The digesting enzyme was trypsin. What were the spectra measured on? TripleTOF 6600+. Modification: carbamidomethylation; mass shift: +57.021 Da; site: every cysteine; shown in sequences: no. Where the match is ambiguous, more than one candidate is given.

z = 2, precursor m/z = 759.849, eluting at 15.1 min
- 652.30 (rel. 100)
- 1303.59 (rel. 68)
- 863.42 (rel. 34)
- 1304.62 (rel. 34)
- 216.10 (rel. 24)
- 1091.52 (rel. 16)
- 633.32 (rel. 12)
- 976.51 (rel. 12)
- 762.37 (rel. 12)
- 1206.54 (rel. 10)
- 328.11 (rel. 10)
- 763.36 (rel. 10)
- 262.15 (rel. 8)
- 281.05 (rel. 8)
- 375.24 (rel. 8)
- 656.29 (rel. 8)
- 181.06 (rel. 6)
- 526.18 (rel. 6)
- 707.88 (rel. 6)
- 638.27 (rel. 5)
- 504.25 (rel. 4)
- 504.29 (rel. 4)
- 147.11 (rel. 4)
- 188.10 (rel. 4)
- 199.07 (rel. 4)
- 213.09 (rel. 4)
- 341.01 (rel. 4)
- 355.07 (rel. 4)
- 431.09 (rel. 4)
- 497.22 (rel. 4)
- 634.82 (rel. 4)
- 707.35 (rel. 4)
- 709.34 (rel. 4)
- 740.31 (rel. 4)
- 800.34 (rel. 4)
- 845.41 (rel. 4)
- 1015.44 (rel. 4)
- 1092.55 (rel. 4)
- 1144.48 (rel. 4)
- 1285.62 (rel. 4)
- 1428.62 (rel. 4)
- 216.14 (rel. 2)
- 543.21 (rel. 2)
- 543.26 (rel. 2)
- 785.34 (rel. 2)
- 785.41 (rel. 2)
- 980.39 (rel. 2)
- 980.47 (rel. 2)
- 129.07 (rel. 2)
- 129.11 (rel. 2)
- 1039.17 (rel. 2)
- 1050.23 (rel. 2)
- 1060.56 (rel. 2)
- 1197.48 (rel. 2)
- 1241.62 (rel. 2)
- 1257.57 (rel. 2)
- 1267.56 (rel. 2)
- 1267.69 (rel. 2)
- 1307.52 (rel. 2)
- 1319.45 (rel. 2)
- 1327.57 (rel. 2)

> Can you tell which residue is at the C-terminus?
Arginine, R.

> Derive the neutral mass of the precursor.
That works out to 1517.683 Da: (m/z − 1.00728) × 2.

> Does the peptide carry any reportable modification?
No modifications to list.

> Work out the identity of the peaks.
[(262.15, "y2"), (375.24, "y3"), (633.32, "y5"), (762.37, "y6"), (863.42, "y7"), (976.51, "y8"), (1091.52, "y9"), (1206.54, "y10"), (1303.59, "y11"), (652.30, "y11(2+)"), (709.34, "y12(2+)"), (216.10, "b2"), (543.21, "b5"), (656.29, "b6"), (1015.44, "b9"), (1144.48, "b10"), (1257.57, "b11"), (845.41, "y7-H2O"), (1285.62, "y11-H2O"), (199.07, "b2-NH3"), (526.18, "b5-NH3"), (638.27, "b6-H2O"), (740.31, "b7-NH3"), (1327.57, "b12-NH3"), (188.10, "a2"), (213.09, "PD internal"), (328.11, "PDD internal")]

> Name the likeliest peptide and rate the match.
* TNPDDLTEEEISR (confident, 99%)

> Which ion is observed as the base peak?
m/z 652.30 is due to y11(2+), that is, the last 11 residues (PDDLTEEEISR), charge 2+.

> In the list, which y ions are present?
y2, y3, y5, y6, y7, y8, y9, y10, y11 and y12.

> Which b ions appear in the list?
b2, b5, b6, b9, b10 and b11.